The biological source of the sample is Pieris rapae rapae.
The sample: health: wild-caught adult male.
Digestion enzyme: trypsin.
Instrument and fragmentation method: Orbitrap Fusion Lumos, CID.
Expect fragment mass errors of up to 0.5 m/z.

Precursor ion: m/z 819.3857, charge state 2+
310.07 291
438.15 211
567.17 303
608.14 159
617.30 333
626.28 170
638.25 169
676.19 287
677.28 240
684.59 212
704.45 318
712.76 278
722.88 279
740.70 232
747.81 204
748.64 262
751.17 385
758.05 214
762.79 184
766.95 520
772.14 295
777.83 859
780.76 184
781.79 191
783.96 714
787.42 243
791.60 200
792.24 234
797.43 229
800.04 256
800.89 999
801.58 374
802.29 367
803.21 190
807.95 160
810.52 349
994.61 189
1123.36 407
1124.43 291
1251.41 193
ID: VDATQEQDLAEQYK - high, 99%
Molecular formula: C69H108N18O28 | Precursor error: -0.7 ppm | Matched intensity: 28% | Bonds covered: 8 of 13 | Observed mass: 1636.757 Da | Order not fixed by the main ion series: V1-T4, E6-Q7, Y13-K14
Peaks accounted for: 310.07 is y2, 438.15 is y3, 567.17 is y4, 617.30 is y10-H2O++, 626.28 is y10++ or b6-H2O, 638.25 is y5, 751.17 is y6, 772.14 is b7, 810.52 is parent-H2O++, 1123.36 is y9, 1124.43 is y9 M+1, 1251.41 is y10